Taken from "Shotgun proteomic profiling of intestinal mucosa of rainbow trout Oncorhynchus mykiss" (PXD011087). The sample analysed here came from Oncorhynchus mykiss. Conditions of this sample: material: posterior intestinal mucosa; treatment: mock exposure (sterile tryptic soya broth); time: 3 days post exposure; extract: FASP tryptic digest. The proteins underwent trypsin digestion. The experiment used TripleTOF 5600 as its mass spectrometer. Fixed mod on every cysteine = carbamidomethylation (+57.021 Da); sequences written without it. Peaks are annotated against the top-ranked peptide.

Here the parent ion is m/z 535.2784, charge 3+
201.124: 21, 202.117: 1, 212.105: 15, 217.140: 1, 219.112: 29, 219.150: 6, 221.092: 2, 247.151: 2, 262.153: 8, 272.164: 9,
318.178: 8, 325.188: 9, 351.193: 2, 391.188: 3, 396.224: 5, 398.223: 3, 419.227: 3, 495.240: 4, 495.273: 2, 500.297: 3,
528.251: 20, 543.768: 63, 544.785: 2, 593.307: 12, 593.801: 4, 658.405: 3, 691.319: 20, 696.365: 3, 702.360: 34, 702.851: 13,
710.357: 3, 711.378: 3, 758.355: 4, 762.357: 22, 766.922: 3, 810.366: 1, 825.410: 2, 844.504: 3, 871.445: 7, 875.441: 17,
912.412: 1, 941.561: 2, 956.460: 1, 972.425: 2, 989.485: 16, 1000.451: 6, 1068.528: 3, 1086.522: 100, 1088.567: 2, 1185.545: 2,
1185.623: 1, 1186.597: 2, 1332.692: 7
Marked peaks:
y_9	1086.522
y_9++	543.768
y_12++	702.360
int(AF)	219.112
y_6	762.357
b_2	201.124
y_5	691.319
y_4	528.251
y_7	875.441
y_8	989.485
int(PN)	212.105
y_10++	593.307
int(PNL)	325.188
b_3	272.164
y_2	262.153
y_11	1332.692
int(PNLA)	396.224
y_8++	495.240
y_9-H2O	1068.528
b_4	419.227
b_7-H2O	711.378
y_3	391.188
y_10	1185.623
Possible peptides:
1. TVAFVPNLAYHESR [0.99]
Mods: none; Theoretical neutral mass: 1602.8154 Da; Precursor mass error: -1.3 ppm; Matched intensity: 81%; Bond coverage: 11 of 13; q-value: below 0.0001; Residues whose order the peaks leave open: T1-V2, S13-R14